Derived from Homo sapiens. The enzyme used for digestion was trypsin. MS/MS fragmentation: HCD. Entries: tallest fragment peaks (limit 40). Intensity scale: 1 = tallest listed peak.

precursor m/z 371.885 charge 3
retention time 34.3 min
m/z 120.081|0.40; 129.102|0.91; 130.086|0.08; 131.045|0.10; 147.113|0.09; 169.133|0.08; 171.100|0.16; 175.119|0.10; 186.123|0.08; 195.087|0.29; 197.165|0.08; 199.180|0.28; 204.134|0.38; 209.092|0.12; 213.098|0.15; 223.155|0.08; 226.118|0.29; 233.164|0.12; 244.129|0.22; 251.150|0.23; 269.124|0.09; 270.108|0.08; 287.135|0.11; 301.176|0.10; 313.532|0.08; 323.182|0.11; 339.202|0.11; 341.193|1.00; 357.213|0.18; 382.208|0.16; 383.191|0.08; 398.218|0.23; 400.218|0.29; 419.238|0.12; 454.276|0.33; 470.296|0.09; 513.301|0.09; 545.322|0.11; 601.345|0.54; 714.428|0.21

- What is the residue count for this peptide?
  The peptide has 9 residues.

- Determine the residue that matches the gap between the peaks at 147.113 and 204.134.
  The gap equals 57.021 and corresponds to glycine (G), which has a residue mass of 57.021.

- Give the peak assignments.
    120.081 Imm-F
  129.102 y1-H2O
  130.086 y1-NH3
  131.045 a1
  147.113 y1
  171.100 y3++
  186.123 y2-H2O
  195.087 int(HG)
  204.134 y2
  223.155 int(LH-CO)
  251.150 int(LH)
  269.124 b2-H2O
  270.108 b2-NH3
  287.135 b2
  301.176 y5++
  323.182 y3-H2O
  341.193 y3
  382.208 b3-H2O
  383.191 b3-NH3
  398.218 int(FLH)
  400.218 b3
  454.276 y4
  513.301 b4
  601.345 y5
  714.428 y6

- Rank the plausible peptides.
  [Carbamyl]-DKIIFLHGK
Certainty: 99%
Competing matches: none found

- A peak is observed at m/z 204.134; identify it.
  m/z 204.134 corresponds to y2, i.e. the last 2 residues (GK), charge 1+.

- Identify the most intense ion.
  m/z: 341.193 | Ion: y3 | Description: the last 3 residues (HGK), charge 1+

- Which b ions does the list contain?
  b2, b3 and b4.